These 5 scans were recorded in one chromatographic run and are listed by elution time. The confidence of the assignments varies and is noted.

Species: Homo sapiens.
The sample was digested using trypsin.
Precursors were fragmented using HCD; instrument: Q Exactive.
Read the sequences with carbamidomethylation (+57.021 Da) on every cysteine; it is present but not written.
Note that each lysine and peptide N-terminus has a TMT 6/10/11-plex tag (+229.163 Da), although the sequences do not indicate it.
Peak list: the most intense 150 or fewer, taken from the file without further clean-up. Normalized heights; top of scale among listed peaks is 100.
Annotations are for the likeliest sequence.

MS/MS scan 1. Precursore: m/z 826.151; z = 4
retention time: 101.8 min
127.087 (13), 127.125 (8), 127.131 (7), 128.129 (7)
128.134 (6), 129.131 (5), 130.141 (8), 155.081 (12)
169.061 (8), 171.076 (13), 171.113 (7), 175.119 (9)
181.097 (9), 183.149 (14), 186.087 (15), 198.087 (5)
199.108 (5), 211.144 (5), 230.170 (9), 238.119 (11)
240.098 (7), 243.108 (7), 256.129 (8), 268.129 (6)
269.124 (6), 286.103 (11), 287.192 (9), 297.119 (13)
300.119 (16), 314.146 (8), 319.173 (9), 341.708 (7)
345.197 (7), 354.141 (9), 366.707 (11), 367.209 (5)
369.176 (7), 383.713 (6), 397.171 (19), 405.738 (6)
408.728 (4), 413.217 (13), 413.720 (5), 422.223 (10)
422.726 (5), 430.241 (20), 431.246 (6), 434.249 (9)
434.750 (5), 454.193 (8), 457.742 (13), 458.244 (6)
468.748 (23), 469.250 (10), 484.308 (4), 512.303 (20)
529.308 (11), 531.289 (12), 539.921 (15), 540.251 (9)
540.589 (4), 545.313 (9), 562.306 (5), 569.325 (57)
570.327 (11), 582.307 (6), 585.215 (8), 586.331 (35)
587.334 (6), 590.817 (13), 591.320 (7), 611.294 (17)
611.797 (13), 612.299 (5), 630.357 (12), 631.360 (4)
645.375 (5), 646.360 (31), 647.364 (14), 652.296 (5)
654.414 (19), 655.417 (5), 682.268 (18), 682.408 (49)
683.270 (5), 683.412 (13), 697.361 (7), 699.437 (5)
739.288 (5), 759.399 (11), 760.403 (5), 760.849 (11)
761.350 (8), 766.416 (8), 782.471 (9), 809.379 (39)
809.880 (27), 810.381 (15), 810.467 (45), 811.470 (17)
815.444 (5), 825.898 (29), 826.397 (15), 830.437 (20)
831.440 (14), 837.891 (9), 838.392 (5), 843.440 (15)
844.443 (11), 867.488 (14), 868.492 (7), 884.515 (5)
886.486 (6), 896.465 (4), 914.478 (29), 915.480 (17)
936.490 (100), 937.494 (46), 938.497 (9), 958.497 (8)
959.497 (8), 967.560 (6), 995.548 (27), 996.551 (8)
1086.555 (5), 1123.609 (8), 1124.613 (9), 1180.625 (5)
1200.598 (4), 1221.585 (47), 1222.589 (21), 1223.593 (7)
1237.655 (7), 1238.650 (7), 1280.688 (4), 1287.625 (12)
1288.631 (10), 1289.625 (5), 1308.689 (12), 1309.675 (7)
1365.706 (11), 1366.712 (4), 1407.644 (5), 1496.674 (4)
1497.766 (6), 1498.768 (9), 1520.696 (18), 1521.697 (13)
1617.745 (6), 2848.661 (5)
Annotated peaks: 175.12 y1+ +R | 319.17 y3+ +GS | 529.31 y5+ +PI | 586.33 y6+ +G | 287.19 b1+ +G | 512.30 b3+ +PQ | 569.33 b4+ +G | 682.41 b5+ +L | 810.47 b6+ +Q | 867.49 b7+ +G | 995.55 b8+ +Q | 1123.61 b9+ +Q | 1180.63 b10+ +G | 1237.66 b11+ +G | 1308.69 b12+ +A | 1365.71 b13+ +G | 766.42 y8-CH4SO+ | 936.49 y10-CH4SO+ | 1221.59 y13-CH4SO+ | 1407.64 y15-CH4SO+ | 1520.70 y16-CH4SO+ | 1617.75 y17-CH4SO+ | 484.31 a3+ | 654.41 a5+ | 782.47 a6+ | 1280.69 a12+ | 186.09 int. GGA | 238.12 int. GPT-H2O | 243.11 int. QGG | 256.13 int. GPT | 268.13 int. GPP(ox) | 286.10 int. P(ox)GD | 300.12 int. P(ox)GE | 314.15 int. QGQ | 369.18 int. TGPP(ox) | 397.17 int. PP(ox)GE | 585.22 int. P(ox)GEP(ox)GD | 230.17 intact tag | 127.13 reporter | 127.13 reporter | 128.13 reporter | 128.13 reporter | 129.13 reporter | 130.14 reporter | 570.33 b4+ isotope | 587.33 y6+ isotope | 655.42 a5+ isotope | 683.41 b5+ isotope | 811.47 b6+ isotope | 868.49 b7+ isotope | 937.49 y10-CH4SO+ isotope | 938.50 y10-CH4SO+ 2nd isotope | 996.55 b8+ isotope | 1124.61 b9+ isotope | 1222.59 y13-CH4SO+ isotope | 1223.59 y13-CH4SO+ 2nd isotope | 1238.65 b11+ isotope | 1366.71 b13+ isotope | 1521.70 y16-CH4SO+ isotope
Candidates, best first: {"GPQGLQGQQGGAGPTGPP(ox)GEP(ox)GDP(ox)GPM(ox)GPIGSR": "35%"}

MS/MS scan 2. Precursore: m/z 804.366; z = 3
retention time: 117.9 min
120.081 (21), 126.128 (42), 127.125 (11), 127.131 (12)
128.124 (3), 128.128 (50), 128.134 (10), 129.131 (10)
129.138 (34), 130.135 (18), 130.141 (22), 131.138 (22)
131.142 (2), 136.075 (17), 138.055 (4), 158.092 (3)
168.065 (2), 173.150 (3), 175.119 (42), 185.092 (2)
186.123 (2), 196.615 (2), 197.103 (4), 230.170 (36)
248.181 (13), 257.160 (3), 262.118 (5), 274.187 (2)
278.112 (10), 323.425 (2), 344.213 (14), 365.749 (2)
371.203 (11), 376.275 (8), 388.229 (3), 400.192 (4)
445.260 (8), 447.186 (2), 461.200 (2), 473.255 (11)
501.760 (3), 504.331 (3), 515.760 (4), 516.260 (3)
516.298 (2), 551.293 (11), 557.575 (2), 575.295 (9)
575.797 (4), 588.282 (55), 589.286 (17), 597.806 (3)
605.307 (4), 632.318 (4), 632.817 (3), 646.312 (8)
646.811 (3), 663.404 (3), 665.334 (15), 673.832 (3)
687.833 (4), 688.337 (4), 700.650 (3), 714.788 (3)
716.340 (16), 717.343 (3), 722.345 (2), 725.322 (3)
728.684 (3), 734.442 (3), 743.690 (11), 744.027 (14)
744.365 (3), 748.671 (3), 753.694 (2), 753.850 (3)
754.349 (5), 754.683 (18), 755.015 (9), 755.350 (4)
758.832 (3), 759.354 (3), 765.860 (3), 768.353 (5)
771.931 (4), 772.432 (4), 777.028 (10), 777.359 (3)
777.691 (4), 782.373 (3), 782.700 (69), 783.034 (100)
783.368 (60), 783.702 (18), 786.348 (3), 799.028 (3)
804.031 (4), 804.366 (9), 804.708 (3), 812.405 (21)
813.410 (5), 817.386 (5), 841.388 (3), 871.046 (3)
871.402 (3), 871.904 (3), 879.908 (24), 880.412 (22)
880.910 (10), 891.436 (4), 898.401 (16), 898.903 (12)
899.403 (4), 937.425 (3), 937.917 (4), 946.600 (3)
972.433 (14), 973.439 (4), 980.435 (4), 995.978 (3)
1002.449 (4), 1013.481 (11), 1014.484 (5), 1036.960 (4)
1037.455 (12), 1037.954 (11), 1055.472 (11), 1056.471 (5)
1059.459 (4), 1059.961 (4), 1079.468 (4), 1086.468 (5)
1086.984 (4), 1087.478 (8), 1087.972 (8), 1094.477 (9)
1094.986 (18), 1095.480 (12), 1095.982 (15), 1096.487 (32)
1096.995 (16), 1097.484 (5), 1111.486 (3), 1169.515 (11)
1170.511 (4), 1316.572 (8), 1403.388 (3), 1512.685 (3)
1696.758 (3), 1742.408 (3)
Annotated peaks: 175.12 y1+ +R | 274.19 y2+ +V | 388.23 y3+ +N | 551.29 y4+ +Y | 665.33 y5+ +N | 812.41 y6+ +F | 972.43 y7+ +C | 344.21 b1+ +N | 473.26 b2+ +E | 588.28 b3+ +D | 716.34 b4+ +Q | 817.39 b5+ +T | 515.76 b7++ +GR | 646.31 b9++ +FN | 158.09 y1-NH3+ | 257.16 y2-NH3+ | 371.20 y3-NH3+ | 1055.47 y8-CH4SO+ | 1169.52 y9-CH4SO+ | 1013.48 b7-NH3+ | 445.26 a2+ | 782.70 parent-CH4SO+++ | 804.03 parent+++ | 120.08 immonium F | 136.08 immonium Y | 230.17 intact tag | 126.13 reporter | 127.13 reporter | 127.13 reporter | 128.12 reporter | 128.13 reporter | 128.13 reporter | 129.13 reporter | 129.14 reporter | 130.14 reporter | 130.14 reporter | 131.14 reporter | 131.14 reporter | 516.26 b7++ isotope | 589.29 b3+ isotope | 646.81 b9++ isotope | 717.34 b4+ isotope | 783.03 parent-CH4SO+++ isotope | 783.37 parent-CH4SO+++ 2nd isotope | 783.70 parent-CH4SO+++ 3rd isotope | 804.37 parent+++ isotope | 813.41 y6+ isotope | 973.44 y7+ isotope | 1014.48 b7-NH3+ isotope | 1056.47 y8-CH4SO+ isotope | 1170.51 y9-CH4SO+ isotope
Candidates, best first: {"NEDQTGRFNM(ox)CFNYNVR with an M+1 precursor": "99%"}
PTMs: oxidation on M10; Formula: C98[13C]4H153N30[15N]O33S2; Theoretical neutral mass: 2409.0793 Da; Cleavages seen: 14 of 16; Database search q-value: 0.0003

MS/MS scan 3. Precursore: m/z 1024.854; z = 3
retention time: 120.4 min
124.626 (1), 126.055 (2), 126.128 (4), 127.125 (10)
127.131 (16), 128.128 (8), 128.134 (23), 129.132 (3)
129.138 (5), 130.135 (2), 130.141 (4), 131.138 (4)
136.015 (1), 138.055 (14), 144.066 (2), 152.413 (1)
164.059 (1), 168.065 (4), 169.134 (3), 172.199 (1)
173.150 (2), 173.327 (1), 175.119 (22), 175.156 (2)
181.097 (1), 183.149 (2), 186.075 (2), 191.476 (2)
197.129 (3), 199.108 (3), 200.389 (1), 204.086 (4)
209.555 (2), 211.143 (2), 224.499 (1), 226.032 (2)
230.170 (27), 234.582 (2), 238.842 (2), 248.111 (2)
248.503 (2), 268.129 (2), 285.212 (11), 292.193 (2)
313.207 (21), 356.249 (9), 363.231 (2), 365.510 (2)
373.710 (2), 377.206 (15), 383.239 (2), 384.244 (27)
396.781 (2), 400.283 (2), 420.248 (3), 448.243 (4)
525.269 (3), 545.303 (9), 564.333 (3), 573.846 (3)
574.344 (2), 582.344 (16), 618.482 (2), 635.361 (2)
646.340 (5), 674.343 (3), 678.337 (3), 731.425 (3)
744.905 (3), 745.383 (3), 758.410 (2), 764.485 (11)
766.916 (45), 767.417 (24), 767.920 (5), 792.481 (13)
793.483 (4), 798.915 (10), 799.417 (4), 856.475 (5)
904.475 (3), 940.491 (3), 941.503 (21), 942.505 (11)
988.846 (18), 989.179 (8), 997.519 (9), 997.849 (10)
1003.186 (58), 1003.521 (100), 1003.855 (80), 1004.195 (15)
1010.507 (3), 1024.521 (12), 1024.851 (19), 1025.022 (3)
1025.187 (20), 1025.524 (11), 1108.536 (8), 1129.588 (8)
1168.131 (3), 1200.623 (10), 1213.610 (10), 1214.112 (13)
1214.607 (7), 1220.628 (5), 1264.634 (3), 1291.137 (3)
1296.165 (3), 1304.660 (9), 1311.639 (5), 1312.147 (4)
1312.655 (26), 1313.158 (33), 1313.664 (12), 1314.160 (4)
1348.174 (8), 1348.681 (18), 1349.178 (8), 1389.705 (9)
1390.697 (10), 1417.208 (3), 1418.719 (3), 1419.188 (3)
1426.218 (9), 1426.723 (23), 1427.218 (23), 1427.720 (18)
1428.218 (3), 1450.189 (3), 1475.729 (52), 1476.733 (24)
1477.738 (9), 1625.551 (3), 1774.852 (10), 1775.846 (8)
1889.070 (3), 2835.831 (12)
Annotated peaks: 175.12 y1+ +R | 674.34 y5+ | 745.38 y6+ +A | 941.50 y8+ +PV | 1129.59 y10+ +ST | 1200.62 y11+ +A | 1475.73 y14+ +SST | 1774.85 y17+ +PSD | 1108.54 y21++ | 1213.61 y23++ +PI | 1312.66 y25++ +PT | 1348.17 y26++ +A | 377.21 b1+ +M(ox) | 448.24 b2+ +A | 545.30 b3+ +P | 646.34 b4+ +T | 856.48 b6+ +PI | 798.92 b13++ | 384.24 b2-CH4SO+ | 582.34 b4-CH4SO+ | 792.48 b6-CH4SO+ | 420.25 a2+ | 1003.19 parent-CH4SO+++ | 1024.52 parent+++ | 525.27 int. PVAEQ | 230.17 intact tag | 126.13 reporter | 127.13 reporter | 127.13 reporter | 128.13 reporter | 128.13 reporter | 129.13 reporter | 129.14 reporter | 130.14 reporter | 130.14 reporter | 131.14 reporter | 793.48 b6-CH4SO+ isotope | 799.42 b13++ isotope | 942.51 y8+ isotope | 1003.52 parent-CH4SO+++ isotope | 1003.86 parent-CH4SO+++ 2nd isotope | 1004.20 parent-CH4SO+++ 3rd isotope | 1024.85 parent+++ isotope | 1025.19 parent+++ 2nd isotope | 1025.52 parent+++ 3rd isotope | 1214.11 y23++ isotope | 1214.61 y23++ 2nd isotope | 1313.16 y25++ isotope | 1313.66 y25++ 2nd isotope | 1314.16 y25++ 3rd isotope | 1348.68 y26++ isotope | 1349.18 y26++ 2nd isotope | 1476.73 y14+ isotope | 1477.74 y14+ 2nd isotope | 1775.85 y17+ isotope
Candidates, best first: {"M(ox)APTPIPTRSPSDSSTASTPVAEQIER with an M+1 precursor": "99%"}
PTMs: oxidation on M1; Formula: C126[13C]4H216N35[15N]O47S; Theoretical neutral mass: 3070.5444 Da; Cleavages seen: 13 of 26; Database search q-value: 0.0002

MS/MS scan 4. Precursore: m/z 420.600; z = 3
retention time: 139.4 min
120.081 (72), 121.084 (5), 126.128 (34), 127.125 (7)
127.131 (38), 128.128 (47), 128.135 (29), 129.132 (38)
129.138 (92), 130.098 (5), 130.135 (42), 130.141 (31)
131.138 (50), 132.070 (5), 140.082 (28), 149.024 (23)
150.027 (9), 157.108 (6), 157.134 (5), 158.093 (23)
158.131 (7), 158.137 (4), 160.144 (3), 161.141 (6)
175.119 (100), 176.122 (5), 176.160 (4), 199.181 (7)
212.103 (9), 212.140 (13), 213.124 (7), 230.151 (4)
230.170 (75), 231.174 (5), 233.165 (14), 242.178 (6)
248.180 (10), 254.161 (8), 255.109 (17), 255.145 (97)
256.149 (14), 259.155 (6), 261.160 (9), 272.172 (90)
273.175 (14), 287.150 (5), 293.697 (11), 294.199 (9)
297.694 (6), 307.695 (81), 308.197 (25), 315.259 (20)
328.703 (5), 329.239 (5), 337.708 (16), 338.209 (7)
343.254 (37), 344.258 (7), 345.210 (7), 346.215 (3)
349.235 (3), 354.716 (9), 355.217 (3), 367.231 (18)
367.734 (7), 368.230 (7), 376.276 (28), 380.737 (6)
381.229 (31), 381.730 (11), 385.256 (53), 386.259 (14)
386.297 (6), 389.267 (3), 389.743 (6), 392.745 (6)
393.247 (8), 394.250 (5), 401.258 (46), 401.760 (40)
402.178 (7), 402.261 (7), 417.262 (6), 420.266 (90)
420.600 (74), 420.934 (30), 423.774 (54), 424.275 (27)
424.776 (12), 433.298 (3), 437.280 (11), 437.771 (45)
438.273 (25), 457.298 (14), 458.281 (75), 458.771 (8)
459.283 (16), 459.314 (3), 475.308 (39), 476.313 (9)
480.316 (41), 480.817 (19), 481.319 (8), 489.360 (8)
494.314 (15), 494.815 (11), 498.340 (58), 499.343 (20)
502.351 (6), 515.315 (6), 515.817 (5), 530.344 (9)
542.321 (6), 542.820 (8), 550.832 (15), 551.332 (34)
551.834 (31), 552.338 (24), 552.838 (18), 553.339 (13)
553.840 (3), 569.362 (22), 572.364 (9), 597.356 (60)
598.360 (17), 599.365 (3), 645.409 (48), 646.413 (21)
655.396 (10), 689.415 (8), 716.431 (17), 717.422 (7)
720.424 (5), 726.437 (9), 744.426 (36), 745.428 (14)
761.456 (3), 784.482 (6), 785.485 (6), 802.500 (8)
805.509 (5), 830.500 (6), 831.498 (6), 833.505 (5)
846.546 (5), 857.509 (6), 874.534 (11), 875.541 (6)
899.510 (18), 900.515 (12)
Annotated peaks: 175.12 y1+ +R | 272.17 y2+ +P | 385.26 y3+ +I | 498.34 y4+ +I | 645.41 y5+ +F | 401.26 y6++ +R | 458.77 y7++ +D | 343.25 b1+ +I | 458.28 b2+ +D | 307.70 b3++ +R | 761.46 b4+ +F | 381.23 b4++ | 874.53 b5+ +I | 437.77 b5++ | 494.31 b6++ +I | 157.11 y1-H2O+ | 158.09 y1-NH3+ | 254.16 y2-H2O+ | 255.15 y2-NH3+ | 368.23 y3-NH3+ | 784.48 y6-NH3+ | 392.75 y6-NH3++ | 899.51 y7-NH3+ | 597.36 b3-NH3+ | 744.43 b4-NH3+ | 857.51 b5-NH3+ | 315.26 a1+ | 846.55 a5+ | 420.27 parent+++ | 233.17 int. FI-CO | 261.16 int. FI | 417.26 int. RFI | 530.34 int. RFII | 120.08 immonium F | 230.17 intact tag | 126.13 reporter | 127.13 reporter | 127.13 reporter | 128.13 reporter | 128.14 reporter | 129.13 reporter | 129.14 reporter | 130.14 reporter | 130.14 reporter | 131.14 reporter | 121.08 immonium F isotope | 176.12 y1+ isotope | 231.17 intact tag isotope | 256.15 y2-NH3+ isotope | 273.18 y2+ isotope | 308.20 b3++ isotope | 344.26 b1+ isotope | 381.73 b4++ isotope | 386.26 y3+ isotope | 393.25 y6-NH3++ isotope | 401.76 y6++ isotope | 402.26 y6++ 2nd isotope | 420.60 parent+++ isotope | 420.93 parent+++ 2nd isotope | 438.27 b5++ isotope | 459.28 b2+ isotope | 494.82 b6++ isotope | 499.34 y4+ isotope | 598.36 b3-NH3+ isotope | 599.37 b3-NH3+ 2nd isotope | 646.41 y5+ isotope | 745.43 b4-NH3+ isotope | 785.49 y6-NH3+ isotope | 875.54 b5+ isotope | 900.52 y7-NH3+ isotope
Candidates, best first: {"IDRFIIPR with an M+1 precursor": "99%"}
PTMs: only the fixed ones; Formula: C56[13C]4H100N15[15N]O13; Theoretical neutral mass: 1257.7760 Da; Cleavages seen: 7 of 7; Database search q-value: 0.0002

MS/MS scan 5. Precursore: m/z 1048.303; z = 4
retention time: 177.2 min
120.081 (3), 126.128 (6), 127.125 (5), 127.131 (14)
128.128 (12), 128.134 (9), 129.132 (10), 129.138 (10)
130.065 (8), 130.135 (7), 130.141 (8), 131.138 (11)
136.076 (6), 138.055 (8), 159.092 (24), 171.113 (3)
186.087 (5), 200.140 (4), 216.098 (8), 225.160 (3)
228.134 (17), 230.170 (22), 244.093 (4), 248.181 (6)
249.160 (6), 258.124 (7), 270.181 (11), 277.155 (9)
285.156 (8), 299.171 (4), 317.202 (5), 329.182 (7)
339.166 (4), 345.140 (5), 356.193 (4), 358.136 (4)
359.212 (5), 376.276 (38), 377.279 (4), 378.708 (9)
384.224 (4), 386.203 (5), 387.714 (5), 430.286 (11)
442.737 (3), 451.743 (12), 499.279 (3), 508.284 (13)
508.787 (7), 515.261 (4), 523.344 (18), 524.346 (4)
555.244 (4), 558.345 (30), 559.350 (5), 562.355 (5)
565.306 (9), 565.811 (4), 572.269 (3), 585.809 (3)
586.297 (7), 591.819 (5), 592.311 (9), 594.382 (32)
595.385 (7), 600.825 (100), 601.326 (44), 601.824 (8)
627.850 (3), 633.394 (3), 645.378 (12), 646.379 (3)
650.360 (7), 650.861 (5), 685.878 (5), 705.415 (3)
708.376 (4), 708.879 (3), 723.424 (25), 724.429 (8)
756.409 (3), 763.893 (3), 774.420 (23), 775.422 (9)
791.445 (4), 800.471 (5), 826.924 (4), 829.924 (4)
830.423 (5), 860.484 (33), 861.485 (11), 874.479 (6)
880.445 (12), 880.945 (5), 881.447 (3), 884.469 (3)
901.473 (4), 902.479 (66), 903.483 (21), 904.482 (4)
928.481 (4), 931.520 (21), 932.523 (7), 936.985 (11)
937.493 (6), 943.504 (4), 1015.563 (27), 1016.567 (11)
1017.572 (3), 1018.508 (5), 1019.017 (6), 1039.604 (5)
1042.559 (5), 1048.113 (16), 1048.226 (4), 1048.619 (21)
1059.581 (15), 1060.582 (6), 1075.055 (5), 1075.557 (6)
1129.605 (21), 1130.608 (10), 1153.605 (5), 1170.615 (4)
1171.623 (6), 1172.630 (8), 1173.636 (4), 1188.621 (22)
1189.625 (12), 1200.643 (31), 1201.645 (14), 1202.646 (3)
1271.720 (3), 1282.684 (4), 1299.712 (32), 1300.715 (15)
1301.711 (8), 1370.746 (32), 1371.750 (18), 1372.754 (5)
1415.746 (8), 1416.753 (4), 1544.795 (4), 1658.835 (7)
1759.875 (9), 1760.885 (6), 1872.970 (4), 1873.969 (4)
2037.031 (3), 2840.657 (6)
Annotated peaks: 376.28 y1+ +K | 523.34 y2+ +F | 594.38 y3+ +A | 723.42 y4+ +E | 860.48 y5+ +H | 931.52 y6+ +A | 1059.58 y7+ +Q | 1188.62 y8+ +E | 1415.75 y10+ +NI | 708.38 y10++ | 1544.80 y11+ +E | 1658.84 y12+ +N | 829.92 y12++ | 1759.88 y13+ +T | 880.45 y13++ | 1872.97 y14+ +L | 936.99 y14++ | 1075.06 y16++ +LY | 317.20 b1+ +S | 430.29 b2+ +I | 558.35 b3+ +Q | 645.38 b4+ +S | 774.42 b5+ +E | 902.48 b6+ +Q | 1015.56 b7+ +I | 1129.61 b8+ +N | 1200.64 b9+ +A | 1299.71 b10+ +V | 1370.75 b11+ +A | 705.42 y4-H2O+ | 1042.56 y7-NH3+ | 1170.62 y8-H2O+ | 585.81 y8-H2O++ | 586.30 y8-NH3++ | 763.89 y11-H2O++ | 928.48 y14-NH3++ | 756.41 b5-H2O+ | 884.47 b6-H2O+ | 1282.68 b10-NH3+ | 874.48 a6+ | 1271.72 a10+ | 171.11 int. AV | 186.09 int. NA | 200.14 int. IN-CO | 216.10 int. QS | 228.13 int. IN | 244.09 int. NE | 249.16 int. LY-CO | 258.12 int. AW | 270.18 int. LGV | 277.16 int. LY | 285.16 int. NAV | 299.17 int. INA | 329.18 int. IQS | 345.14 int. QSE | 356.19 int. QIN | 358.14 int. NEN | 384.22 int. NLGV | 386.20 int. TNLG | 515.26 int. WTNL | 120.08 immonium F | 136.08 immonium Y | 159.09 immonium W | 230.17 intact tag | 126.13 reporter | 127.13 reporter | 127.13 reporter | 128.13 reporter | 128.13 reporter | 129.13 reporter | 129.14 reporter | 130.14 reporter | 130.14 reporter | 131.14 reporter | 377.28 y1+ isotope | 524.35 y2+ isotope | 559.35 b3+ isotope | 595.39 y3+ isotope | 646.38 b4+ isotope | 708.88 y10++ isotope | 724.43 y4+ isotope | 775.42 b5+ isotope | 830.42 y12++ isotope | 861.49 y5+ isotope | 880.95 y13++ isotope | 881.45 y13++ 2nd isotope | 903.48 b6+ isotope | 904.48 b6+ 2nd isotope | 932.52 y6+ isotope | 937.49 y14++ isotope | 1016.57 b7+ isotope | 1017.57 b7+ 2nd isotope | 1060.58 y7+ isotope | 1075.56 y16++ isotope | 1130.61 b8+ isotope | 1171.62 y8-H2O+ isotope | 1172.63 y8-H2O+ 2nd isotope | 1173.64 y8-H2O+ 3rd isotope | 1189.63 y8+ isotope | 1201.65 b9+ isotope | 1202.65 b9+ 2nd isotope | 1300.72 b10+ isotope | 1301.71 b10+ 2nd isotope | 1371.75 b11+ isotope | 1372.75 b11+ 2nd isotope | 1416.75 y10+ isotope | 1760.89 y13+ isotope | 1873.97 y14+ isotope
Candidates, best first: {"SIQSEQINAVAWTNLGVLYLTNENIEQAHEAFK with an M+1 precursor": "70%", "SIQSEQINAVAWTN(deam)LGVLYLTNENIEQAHEAFK": "30%"}